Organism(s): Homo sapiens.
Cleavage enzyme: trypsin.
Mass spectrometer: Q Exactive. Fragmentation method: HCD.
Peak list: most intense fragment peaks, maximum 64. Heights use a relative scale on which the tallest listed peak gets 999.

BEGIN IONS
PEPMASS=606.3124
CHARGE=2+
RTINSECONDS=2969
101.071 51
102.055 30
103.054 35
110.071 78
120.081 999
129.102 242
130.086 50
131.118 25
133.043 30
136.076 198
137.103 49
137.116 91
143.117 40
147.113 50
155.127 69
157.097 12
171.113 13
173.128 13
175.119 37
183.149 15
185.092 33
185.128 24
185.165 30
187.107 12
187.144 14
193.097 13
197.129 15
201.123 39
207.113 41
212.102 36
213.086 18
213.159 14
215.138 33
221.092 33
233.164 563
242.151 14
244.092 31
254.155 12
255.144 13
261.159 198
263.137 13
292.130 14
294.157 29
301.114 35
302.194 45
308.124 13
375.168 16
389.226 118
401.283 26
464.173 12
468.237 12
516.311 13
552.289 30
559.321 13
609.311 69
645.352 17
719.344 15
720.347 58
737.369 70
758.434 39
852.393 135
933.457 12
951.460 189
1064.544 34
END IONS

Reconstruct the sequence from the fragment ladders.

Precursor m/z 606.3124, charge 2+, neutral mass 1210.610 Da.

The y ladder begins at 19.018 (water plus a proton) and is read from the C-terminus:
y1 155.127: +136.109 = K(+8.01)
y2 302.194: +147.067 = F
y3 389.226: +87.032 = S
y4 552.289: +163.063 = Y
y5 609.311: +57.022 = G
y6 737.369: +128.058 = Q
y7 852.393: +115.024 = D
y8 951.460: +99.067 = V
y9 1064.544: +113.084 = L/I
Spacing between the final y ion and MH+: 147.07 = F

FLVDQGYSFK[+8.0142] matches; calculated mass 1210.611 Da. The masses do not tell L from I, so that choice is not read from the ladders.

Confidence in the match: secure
Fragment ions:
F immonium	120.081
a2	233.164
Y immonium	136.076
b2	261.159
y8	951.460
y7	852.393
y3	389.226
y1-18	137.116
y6	737.369
y5	609.311
y1	155.127
y6-17	720.347
Q immonium	101.071
y2	302.194
int(DQG)	301.114
y9	1064.544
int(GY)	221.092
int(DQ)	244.092
int(LV-28)	185.165
y4	552.289
int(LV)	213.159
int(GYS)	308.124
int(GY-28)	193.097
y8-18	933.457
int(DQGY)	464.173